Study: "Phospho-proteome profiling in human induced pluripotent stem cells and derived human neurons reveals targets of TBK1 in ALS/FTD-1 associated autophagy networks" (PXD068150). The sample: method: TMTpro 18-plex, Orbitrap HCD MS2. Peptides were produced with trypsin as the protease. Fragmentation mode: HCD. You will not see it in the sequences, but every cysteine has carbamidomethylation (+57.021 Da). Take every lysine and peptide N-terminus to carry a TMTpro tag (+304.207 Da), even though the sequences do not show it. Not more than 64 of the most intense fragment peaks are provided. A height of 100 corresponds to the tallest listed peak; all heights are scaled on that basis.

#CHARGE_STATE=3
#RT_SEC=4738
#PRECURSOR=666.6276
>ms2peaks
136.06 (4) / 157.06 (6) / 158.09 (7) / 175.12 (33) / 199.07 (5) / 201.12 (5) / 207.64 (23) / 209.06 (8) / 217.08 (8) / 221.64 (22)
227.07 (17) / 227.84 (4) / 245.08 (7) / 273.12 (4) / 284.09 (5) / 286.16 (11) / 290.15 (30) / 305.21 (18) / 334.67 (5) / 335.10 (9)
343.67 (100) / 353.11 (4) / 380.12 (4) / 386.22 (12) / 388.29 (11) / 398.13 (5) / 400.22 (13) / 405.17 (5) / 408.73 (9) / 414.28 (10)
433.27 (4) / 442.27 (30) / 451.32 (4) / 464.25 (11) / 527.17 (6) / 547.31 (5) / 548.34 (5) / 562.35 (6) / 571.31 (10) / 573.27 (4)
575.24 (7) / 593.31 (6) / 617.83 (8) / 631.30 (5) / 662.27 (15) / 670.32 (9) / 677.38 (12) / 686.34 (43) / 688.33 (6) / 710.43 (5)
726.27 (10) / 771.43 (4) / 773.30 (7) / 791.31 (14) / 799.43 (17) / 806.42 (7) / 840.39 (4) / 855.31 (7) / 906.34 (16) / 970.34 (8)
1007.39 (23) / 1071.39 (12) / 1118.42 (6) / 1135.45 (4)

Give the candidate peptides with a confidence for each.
{"HEDLQTDESSM[Oxidation]DDR": "99%"}

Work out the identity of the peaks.
158.09 (y1-NH3); 175.12 (y1); 199.07 (TD-H2O internal); 217.08 (TD internal); 221.64 (b1²⁺); 227.07 (ED-H2O internal); 245.08 (ED internal); 273.12 (y2-NH3); 286.16 (b2²⁺); 290.15 (y2); 305.21 (whole tag); 334.67 (b3-H2O²⁺); 343.67 (b3²⁺); 400.22 (b4²⁺); 405.17 (y3); 414.28 (a1); 442.27 (b1); 464.25 (b5²⁺); 571.31 (b2); 575.24 (y5-CH4SO); 662.27 (y6-CH4SO); 686.34 (b3); 726.27 (y6); 771.43 (a4); 791.31 (y7-CH4SO); 799.43 (b4); 855.31 (y7); 906.34 (y8-CH4SO); 970.34 (y8); 1007.39 (y9-CH4SO); 1071.39 (y9); 1135.45 (y10-CH4SO)

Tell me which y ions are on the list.
y1, y2, y3, y6, y7, y8 and y9.

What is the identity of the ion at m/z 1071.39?
What appears at m/z 1071.39 is y9, namely the last 9 residues (TDESSMDDR), charge 1+.